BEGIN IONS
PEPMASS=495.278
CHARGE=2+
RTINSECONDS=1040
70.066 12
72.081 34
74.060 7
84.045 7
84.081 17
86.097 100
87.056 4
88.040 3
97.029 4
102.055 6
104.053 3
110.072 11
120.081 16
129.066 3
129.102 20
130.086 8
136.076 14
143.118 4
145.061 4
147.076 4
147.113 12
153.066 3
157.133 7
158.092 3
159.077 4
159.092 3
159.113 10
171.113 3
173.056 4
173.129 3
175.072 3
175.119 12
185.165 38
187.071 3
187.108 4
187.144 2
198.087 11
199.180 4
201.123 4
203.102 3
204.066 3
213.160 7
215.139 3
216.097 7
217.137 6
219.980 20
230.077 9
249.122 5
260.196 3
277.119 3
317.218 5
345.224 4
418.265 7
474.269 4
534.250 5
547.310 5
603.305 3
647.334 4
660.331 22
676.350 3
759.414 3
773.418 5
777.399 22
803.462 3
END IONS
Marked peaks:
147.113: y1
260.196: y2
317.218: y3
418.265: y4
547.310: y5
676.350: y6
777.399: y7
213.160: b2
129.102: y1-H2O
130.086: y1-NH3
201.123: y4-NH3^2
185.165: a2
143.118: GL-CO internal
159.077: TG internal
171.113: GL internal
187.144: IT-CO internal
215.139: IT internal
72.081: V immonium
74.060: T immonium
84.045: E-H2O immonium
84.081: K-NH3 immonium
86.097: L/I immonium
102.055: E immonium
Candidate sequences:
1. VITEETGLK (prob. 0.99)
PTMs: none; Formula: C43H76N10O16; Monoisotopic mass: 988.5441 Da; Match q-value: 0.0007; From protein: Heat shock protein 60 (PF3D7_1015600, Q8IJN9); Protein positions: 329-337; Species: Plasmodium falciparum

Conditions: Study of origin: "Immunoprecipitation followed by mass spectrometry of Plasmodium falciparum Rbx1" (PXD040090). Species sampled: Plasmodium falciparum 3D7. Parasite lysates (NP-40) immunoprecipitated with Myc-Trap beads; eluates stacked on SDS-PAGE, in-gel trypsin digestion; LC-MS/MS on Q Exactive HF with HCD fragmentation. Experimental condition: treatment: Myc-Trap immunoprecipitation; extract: anti-Myc immunoprecipitate eluate. Digestion enzyme: trypsin. Note that the data were acquired on Q Exactive HF with HCD fragmentation.